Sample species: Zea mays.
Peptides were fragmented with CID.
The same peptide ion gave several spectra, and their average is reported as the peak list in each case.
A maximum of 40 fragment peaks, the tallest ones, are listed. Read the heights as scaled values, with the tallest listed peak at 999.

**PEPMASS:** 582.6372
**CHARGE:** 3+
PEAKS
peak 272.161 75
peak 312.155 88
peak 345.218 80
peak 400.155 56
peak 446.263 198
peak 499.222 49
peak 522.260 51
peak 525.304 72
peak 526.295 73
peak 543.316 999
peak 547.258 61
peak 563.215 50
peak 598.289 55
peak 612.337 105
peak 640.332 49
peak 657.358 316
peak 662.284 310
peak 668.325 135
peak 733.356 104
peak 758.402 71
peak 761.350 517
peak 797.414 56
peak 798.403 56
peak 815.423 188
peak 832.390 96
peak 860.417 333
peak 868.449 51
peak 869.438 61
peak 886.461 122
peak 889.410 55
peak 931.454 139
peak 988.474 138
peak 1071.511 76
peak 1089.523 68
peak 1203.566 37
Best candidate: VYFHDVVAGTNPTAVR
Probability: 0.99
Could also be: none
Modifications: none
Calculated mass: 1744.8897 Da
Matched intensity: 88%
Cleavages seen: 10 of 15
Stretches of unproven order: V1-H4, A14-R16
Ions assigned: y3 345.218, y4 446.263, y5 543.316, y5²⁺ 272.161, y6 657.358, y7 758.402, y8 815.423, y9 886.461, b4 547.258, b5 662.284, b6 761.350, b7 860.417, b8 931.454, b9 988.474, b10 1089.523, b11 1203.566, y5-H2O 525.304, y5-NH3 526.295, y6-NH3 640.332, y8-H2O 797.414, y8-NH3 798.403, y9-H2O 868.449, y9-NH3 869.438, b10-H2O 1071.511, a6 733.356, int(FHD) 400.155, int(FHDV) 499.222, int(YFHD) 563.215